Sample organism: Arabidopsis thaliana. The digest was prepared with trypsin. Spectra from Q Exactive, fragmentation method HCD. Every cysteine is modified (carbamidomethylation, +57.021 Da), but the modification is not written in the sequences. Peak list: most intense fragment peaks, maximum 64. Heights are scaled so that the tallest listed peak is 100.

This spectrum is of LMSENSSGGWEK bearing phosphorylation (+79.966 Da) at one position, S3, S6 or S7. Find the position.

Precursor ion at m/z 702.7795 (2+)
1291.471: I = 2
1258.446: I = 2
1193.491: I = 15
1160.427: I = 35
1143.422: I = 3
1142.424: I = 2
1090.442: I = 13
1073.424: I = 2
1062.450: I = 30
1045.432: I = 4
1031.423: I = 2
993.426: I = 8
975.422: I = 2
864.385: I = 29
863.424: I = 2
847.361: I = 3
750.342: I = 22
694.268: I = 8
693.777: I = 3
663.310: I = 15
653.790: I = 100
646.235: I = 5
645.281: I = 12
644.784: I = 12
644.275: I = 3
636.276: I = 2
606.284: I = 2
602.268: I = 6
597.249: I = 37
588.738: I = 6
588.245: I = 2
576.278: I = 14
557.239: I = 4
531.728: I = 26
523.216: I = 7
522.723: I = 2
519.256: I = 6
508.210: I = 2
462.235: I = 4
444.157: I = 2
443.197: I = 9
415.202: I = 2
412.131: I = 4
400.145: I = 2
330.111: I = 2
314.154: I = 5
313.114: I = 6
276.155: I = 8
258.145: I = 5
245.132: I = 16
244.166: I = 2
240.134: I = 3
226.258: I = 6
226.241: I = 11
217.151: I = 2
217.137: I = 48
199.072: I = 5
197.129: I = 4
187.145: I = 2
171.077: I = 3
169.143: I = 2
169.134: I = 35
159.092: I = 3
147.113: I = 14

It is on S3, making the peptide LMS(ph)ENSSGGWEK. What is seen for y7 at 750.342, y8 at 864.385 and y9 at 993.426 fits S3 and does not fit S6. When tested against y6 at 663.310, y7 at 750.342 and y8 at 864.385, the placement at S3 holds and the placement at S7 does not.

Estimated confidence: high, 99%
Identified fragments: prec-98^2 at 653.79; a2 at 217.14; y11-98^2 at 597.25; y10 at 1160.43; y10-98 at 1062.45; y8 at 864.39; y10-98^2 at 531.73; y7 at 750.34; b2 at 245.13; y6 at 663.31; y11-98 at 1193.49; y1 at 147.11; y5 at 576.28; b4-98 at 443.20; y2 at 276.16; y9 at 993.43; prec-17^2 at 694.27; y4 at 519.26; y2-18 at 258.15; y11^2 at 646.24; b3-98 at 314.15; b5-98 at 557.24; y3 at 462.24; b3 at 412.13; prec-18^2 at 693.78; y8-17 at 847.36; b6-98 at 644.28; W immonium at 159.09; y9-18 at 975.42; b10-98 at 1031.42; y10-18 at 1142.42; b11 at 1258.45; y11 at 1291.47